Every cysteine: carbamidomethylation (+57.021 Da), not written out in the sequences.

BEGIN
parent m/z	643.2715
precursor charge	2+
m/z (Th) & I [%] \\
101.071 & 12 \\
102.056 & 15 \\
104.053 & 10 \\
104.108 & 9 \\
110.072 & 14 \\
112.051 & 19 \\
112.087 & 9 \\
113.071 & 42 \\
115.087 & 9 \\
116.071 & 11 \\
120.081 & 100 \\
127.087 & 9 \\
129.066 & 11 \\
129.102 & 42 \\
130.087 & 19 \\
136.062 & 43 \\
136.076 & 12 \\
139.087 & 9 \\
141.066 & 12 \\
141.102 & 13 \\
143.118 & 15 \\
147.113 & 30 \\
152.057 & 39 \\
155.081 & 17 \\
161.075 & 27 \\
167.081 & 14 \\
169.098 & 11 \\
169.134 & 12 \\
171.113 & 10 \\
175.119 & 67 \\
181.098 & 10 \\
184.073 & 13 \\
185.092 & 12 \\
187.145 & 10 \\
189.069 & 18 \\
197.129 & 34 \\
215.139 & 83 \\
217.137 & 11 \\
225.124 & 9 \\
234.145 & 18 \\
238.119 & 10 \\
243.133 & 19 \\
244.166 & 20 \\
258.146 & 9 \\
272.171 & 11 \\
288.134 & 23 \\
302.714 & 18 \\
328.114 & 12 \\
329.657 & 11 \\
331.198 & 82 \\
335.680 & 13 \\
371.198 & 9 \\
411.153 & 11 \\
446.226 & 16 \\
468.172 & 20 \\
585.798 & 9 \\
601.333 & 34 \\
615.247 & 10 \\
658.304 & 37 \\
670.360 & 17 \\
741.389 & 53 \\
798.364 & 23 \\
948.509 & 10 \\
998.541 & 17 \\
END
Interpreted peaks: a1 at 102.056, immonium F at 120.081, y1-H2O at 129.102, y1-NH3 at 130.087, y1 at 147.113, a2 at 215.139, b2-H2O at 225.124, y2 at 234.145, b2 at 243.133, internal PDD at 328.114, y6(2+) at 329.657, y3 at 331.198, y7-H2O(2+) at 411.153, y4 at 446.226, y6 at 658.304, y8-H3PO4 at 798.364
Candidate: ELFGT[Phospho]PDDPSK
Probability: 0.99
Modifications: phosphorylation on T5; Matched intensity: 38%; Bonds covered: 6 of 10; Protein's organism: Neurospora crassa; Observed mass: 1284.528 Da; Stretches of unproven order: E1-L2, F3-T5, P6-D7

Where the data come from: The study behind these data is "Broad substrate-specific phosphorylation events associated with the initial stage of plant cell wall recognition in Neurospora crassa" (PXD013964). Sample species: Neurospora crassa. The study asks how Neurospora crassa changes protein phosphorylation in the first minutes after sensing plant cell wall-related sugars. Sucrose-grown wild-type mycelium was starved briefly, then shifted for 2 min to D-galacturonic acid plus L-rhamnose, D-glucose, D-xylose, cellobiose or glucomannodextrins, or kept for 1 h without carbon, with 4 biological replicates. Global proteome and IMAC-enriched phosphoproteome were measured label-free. Recorded for this sample: strain: FGSC 2489; genotype: wild type; medium: Vogel's salts, pre-grown on 2% sucrose; treatment: cellobiose; dose: 0.5%; time: 2 minute; extract: IMAC phosphopeptide enrichment. Proteolytic enzyme: trypsin. Data acquired on Q Exactive.